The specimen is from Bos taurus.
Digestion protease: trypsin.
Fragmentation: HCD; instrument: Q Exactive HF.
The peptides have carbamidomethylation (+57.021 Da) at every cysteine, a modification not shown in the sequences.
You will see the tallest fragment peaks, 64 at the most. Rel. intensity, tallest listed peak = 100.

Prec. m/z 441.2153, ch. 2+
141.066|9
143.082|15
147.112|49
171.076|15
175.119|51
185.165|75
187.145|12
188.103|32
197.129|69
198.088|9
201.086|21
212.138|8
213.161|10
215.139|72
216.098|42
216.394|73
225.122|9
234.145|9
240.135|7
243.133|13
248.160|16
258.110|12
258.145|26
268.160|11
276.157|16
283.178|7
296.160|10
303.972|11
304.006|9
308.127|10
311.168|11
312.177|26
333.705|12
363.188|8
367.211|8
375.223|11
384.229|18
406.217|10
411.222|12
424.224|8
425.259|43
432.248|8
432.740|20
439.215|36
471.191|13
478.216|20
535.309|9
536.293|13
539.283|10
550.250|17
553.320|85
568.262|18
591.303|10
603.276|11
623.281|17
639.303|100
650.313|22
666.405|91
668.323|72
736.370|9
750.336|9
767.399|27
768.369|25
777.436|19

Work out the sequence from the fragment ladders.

The neutral mass of the precursor (m/z 441.2153, 2+) is 880.416 Da.

With water plus a proton (19.018) as the starting point, the y ladder from the C-terminus reads:
y1 147.112: +128.094 = K
y2 276.157: +129.045 = E
y3 439.215: +163.058 = Y
y4 568.262: +129.047 = E
y5 639.303: +71.041 = A
Interval from the last y ion to the full peptide (MH+): 242.12 = a gap that could be E + L/I, or K + N, or N + Q

That gives (242.12 Da)AEYEK; these steps do not settle the rest.

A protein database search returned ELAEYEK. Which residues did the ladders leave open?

EL weighs 242.127, for the gap of 242.12.
Whole peptide: calculated 880.418 Da, measured 880.416.

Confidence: firm
Matched peaks:
147.11  y1
276.16  y2
439.22  y3
568.26  y4
639.30  y5
243.13  b2
258.15  y2-H2O
550.25  y4-H2O
225.12  b2-H2O
296.16  b3-H2O
215.14  a2